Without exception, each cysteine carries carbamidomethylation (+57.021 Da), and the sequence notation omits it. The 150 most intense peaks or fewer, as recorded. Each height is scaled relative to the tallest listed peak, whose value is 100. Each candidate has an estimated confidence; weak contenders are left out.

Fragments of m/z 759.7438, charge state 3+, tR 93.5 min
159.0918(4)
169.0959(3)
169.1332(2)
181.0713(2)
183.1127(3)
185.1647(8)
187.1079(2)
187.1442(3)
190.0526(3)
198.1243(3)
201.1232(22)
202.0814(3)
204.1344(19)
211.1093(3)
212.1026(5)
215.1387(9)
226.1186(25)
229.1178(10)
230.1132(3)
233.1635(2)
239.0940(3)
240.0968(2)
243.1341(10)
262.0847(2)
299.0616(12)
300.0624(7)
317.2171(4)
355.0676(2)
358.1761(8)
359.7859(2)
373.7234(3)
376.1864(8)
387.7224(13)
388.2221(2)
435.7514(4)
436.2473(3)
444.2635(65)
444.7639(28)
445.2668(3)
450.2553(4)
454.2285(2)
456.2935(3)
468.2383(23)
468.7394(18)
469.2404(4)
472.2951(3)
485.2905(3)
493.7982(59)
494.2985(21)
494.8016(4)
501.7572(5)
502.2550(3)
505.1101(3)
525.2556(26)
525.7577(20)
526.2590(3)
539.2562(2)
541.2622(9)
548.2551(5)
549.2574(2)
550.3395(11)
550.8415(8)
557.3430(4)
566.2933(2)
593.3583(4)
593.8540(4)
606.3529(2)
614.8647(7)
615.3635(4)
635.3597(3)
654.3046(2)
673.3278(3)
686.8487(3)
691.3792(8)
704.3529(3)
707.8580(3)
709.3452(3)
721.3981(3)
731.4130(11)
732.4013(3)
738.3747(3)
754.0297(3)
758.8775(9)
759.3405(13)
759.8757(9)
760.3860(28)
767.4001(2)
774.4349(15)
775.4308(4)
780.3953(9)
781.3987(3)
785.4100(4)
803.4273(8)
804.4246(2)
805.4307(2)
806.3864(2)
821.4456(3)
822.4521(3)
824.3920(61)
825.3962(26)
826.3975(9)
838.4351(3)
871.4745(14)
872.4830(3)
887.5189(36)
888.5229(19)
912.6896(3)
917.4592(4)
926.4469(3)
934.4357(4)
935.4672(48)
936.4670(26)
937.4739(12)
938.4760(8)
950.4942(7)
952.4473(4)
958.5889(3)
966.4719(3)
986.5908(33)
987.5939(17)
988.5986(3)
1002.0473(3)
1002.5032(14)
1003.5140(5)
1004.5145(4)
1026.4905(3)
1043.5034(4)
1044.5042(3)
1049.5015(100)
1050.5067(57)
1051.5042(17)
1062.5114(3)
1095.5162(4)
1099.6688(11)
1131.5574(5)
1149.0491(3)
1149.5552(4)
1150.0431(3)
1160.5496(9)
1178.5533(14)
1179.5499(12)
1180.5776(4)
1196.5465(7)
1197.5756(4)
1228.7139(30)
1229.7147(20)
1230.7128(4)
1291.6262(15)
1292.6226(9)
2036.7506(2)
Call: [+43.0058]-HLRPGGILVLEPQPWSSYGK [very strong, 99%]
Mods: carbamylation on the N-terminus
Monoisotopic mass: 2276.2066 Da
Explained intensity: 62%
Source protein: 7SK snRNA methylphosphate capping enzyme (MEPCE, Q7L2J0)
Position in protein: 606-625
Taxon: Homo sapiens
Neutral mass: 2276.210 Da
Stretches of unproven order: L2-R3, P4-I7, P14-W15, S17-Y18, G19-K20
Annotation: [(159.0918, "Imm-W"), (181.0713, "b1"), (187.1079, "y2-NH3"), (198.1243, "internal PQ-CO"), (204.1344, "y2"), (212.1026, "internal PGG"), (215.1387, "internal LE-CO"), (226.1186, "internal PQ"), (243.1341, "internal LE"), (387.7224, "b7++"), (388.2221, "b7++ iso1"), (435.7514, "b8-NH3++"), (444.2635, "b8++"), (444.7639, "b8++ iso1"), (445.2668, "b8++ iso2"), (450.2553, "b3"), (454.2285, "y4"), (485.2905, "b9-NH3++"), (493.7982, "b9++"), (494.2985, "b9++ iso1"), (494.8016, "b9++ iso2"), (525.2556, "y9++"), (525.7577, "y9++ iso1"), (526.2590, "y9++ iso2"), (541.2622, "y5"), (550.3395, "b10++"), (550.8415, "b10++ iso1"), (606.3529, "b11-NH3++"), (614.8647, "b11++"), (615.3635, "b11++ iso1"), (686.8487, "y12-H2O++"), (774.4349, "b7"), (806.3864, "y7-H2O"), (824.3920, "y7"), (825.3962, "y7 iso1"), (826.3975, "y7 iso2"), (887.5189, "b8"), (888.5229, "b8 iso1"), (934.4357, "y8-H2O"), (952.4473, "y8"), (958.5889, "a9"), (986.5908, "b9"), (987.5939, "b9 iso1"), (988.5986, "b9 iso2"), (1049.5015, "y9"), (1050.5067, "y9 iso1"), (1051.5042, "y9 iso2"), (1099.6688, "b10"), (1160.5496, "y10-H2O"), (1178.5533, "y10"), (1179.5499, "y10 iso1"), (1228.7139, "b11"), (1229.7147, "b11 iso1"), (1230.7128, "b11 iso2"), (1291.6262, "y11"), (1292.6226, "y11 iso1")]

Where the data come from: organism=Homo sapiens. Conditions of this sample: strain: U2OS; treatment: hydroxyurea; time: 2 h; extract: His10-SUMO-2 conjugate purification (denaturing). Cleaved with trypsin. Precursors were fragmented using HCD.